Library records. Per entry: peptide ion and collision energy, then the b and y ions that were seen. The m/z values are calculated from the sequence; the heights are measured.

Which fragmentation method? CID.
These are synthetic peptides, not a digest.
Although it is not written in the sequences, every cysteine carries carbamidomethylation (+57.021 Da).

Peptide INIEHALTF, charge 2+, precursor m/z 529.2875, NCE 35
166.086 512 (y(1))
228.134 146 (b(2))
267.134 708 (y(2))
294.661 49 (y(5)^2)
341.218 73 (b(3))
359.182 49 (y(6)^2)
396.224 49 (b(7)^2)
415.724 342 (y(7)^2)
446.748 902 (b(8)^2)
451.255 195 (y(4))
470.261 146 (b(4))
472.745 171 (y(8)^2)
588.314 73 (y(5))
607.320 49 (b(5))
678.357 73 (b(6))
717.357 98 (y(6))
791.441 1000 (b(7))
830.441 195 (y(7))
892.489 805 (b(8))
944.484 73 (y(8))

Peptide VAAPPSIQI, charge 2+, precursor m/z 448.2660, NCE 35
132.102 128 (y(1))
171.113 174 (b(2))
242.150 535 (b(3))
260.160 396 (y(2))
339.203 186 (b(4))
373.245 163 (y(3))
436.255 128 (b(5))
460.277 58 (y(4))
523.287 198 (b(6))
557.329 244 (y(5))
636.372 965 (b(7))
654.382 721 (y(6))
725.419 198 (y(7))
764.430 1000 (b(8))

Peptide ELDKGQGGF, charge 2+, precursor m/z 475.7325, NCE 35
166.086 833 (y(1))
223.108 250 (y(2))
243.134 83 (b(2))
243.632 83 (b(4)^2)
280.129 917 (y(3))
354.669 56 (y(7)^2)
358.161 28 (b(3))
393.193 472 (b(8)^2)
408.188 167 (y(4))
411.211 56 (y(8)^2)
465.209 389 (y(5))
543.277 111 (b(5))
593.304 250 (y(6))
671.336 111 (b(6))
708.331 1000 (y(7))
728.357 28 (b(7))
785.379 111 (b(8))

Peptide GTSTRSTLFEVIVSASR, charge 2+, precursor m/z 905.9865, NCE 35
333.188 154 (y(3))
347.156 26 (b(4))
402.714 154 (b(8)^2)
420.220 205 (y(4))
430.745 51 (y(8)^2)
476.248 51 (b(9)^2)
503.257 333 (b(5))
504.280 179 (y(9)^2)
519.289 308 (y(5))
540.770 128 (b(10)^2)
560.822 128 (y(10)^2)
590.289 231 (b(6))
611.346 128 (y(11)^2)
632.373 359 (y(6))
646.846 103 (b(12)^2)
654.862 26 (y(12)^2)
691.337 128 (b(7))
696.380 103 (b(13)^2)
731.441 1000 (y(7))
732.912 436 (y(13)^2)
739.896 205 (b(14)^2)
775.415 282 (b(15)^2)
783.436 308 (y(14)^2)
804.421 128 (b(8))
818.931 128 (b(16)^2)
826.952 154 (y(15)^2)
860.484 769 (y(8))
951.489 205 (b(9))
1007.552 692 (y(9))
1080.532 667 (b(10))
1120.636 359 (y(10))
1179.600 436 (b(11))
1221.684 359 (y(11))
1292.684 385 (b(12))
1308.716 820 (y(12))
1391.753 205 (b(13))
1478.785 128 (b(14))
1549.822 77 (b(15))
1565.865 26 (y(14))
1636.854 154 (b(16))

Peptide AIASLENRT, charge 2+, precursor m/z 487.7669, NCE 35
185.128 295 (b(2))
256.166 179 (b(3))
260.130 13 (y(4)^2)
276.167 51 (y(2))
316.672 51 (y(5)^2)
343.198 218 (b(4))
360.188 51 (y(6)^2)
390.210 244 (y(3))
395.706 269 (y(7)^2)
428.238 910 (b(8)^2)
452.248 397 (y(8)^2)
456.282 449 (b(5))
519.252 705 (y(4))
585.324 115 (b(6))
632.336 308 (y(5))
699.367 38 (b(7))
719.368 513 (y(6))
790.405 1000 (y(7))
855.468 115 (b(8))

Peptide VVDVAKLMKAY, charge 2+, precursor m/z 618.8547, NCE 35
182.081 104 (y(1))
199.144 177 (b(2))
253.118 188 (y(2))
314.171 438 (b(3))
363.231 10 (b(7)^2)
377.220 21 (y(6)^2)
381.213 188 (y(3))
413.239 125 (b(4))
428.752 21 (b(8)^2)
462.273 115 (y(8)^2)
484.277 177 (b(5))
492.799 42 (b(9)^2)
512.254 198 (y(4))
519.786 1000 (y(9)^2)
528.318 792 (b(10)^2)
569.320 198 (y(10)^2)
612.372 10 (b(6))
625.338 94 (y(5))
725.456 198 (b(7))
753.433 292 (y(6))
824.470 448 (y(7))
856.496 396 (b(8))
923.538 167 (y(8))
984.591 271 (b(9))
1038.565 510 (y(9))
1055.628 167 (b(10))
1137.634 10 (y(10))

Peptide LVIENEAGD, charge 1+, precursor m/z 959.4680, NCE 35
326.244 28 (b(3))
391.146 14 (y(4))
455.286 69 (b(4))
505.189 222 (y(5))
569.329 194 (b(5))
634.231 333 (y(6))
698.372 889 (b(6))
747.316 722 (y(7))
769.409 1000 (b(7))
826.430 458 (b(8))
846.384 28 (y(8))

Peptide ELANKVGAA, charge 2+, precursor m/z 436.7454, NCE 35
161.092 65 (y(2))
218.114 323 (y(3))
243.134 161 (b(2))
314.171 65 (b(3))
315.682 387 (y(7)^2)
317.182 419 (y(4))
356.703 65 (b(7)^2)
372.224 97 (y(8)^2)
392.222 194 (b(8)^2)
428.214 1000 (b(4))
445.277 355 (y(5))
559.320 323 (y(6))
630.357 419 (y(7))

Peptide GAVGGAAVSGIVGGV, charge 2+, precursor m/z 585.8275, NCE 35
175.108 41 (y(2))
228.134 184 (b(3))
232.129 194 (y(3))
285.156 41 (b(4))
331.198 306 (y(4))
342.177 71 (b(5))
413.214 214 (b(6))
444.282 61 (y(5))
484.251 429 (b(7))
501.303 214 (y(6))
670.352 204 (b(9))
687.404 378 (y(8))
727.373 51 (b(10))
758.441 296 (y(9))
829.478 71 (y(10))
840.457 418 (b(11))
886.499 61 (y(11))
939.526 755 (b(12))
943.521 1000 (y(12))
996.547 153 (b(13))
1053.569 153 (b(14))

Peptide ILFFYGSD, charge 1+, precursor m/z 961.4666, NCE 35
278.098 20 (y(3))
374.244 230 (b(3))
441.162 290 (y(4))
521.312 550 (b(4))
588.230 660 (y(5))
684.376 1000 (b(5))
735.298 40 (y(6))
741.397 770 (b(6))
828.429 750 (b(7))
848.383 30 (y(7))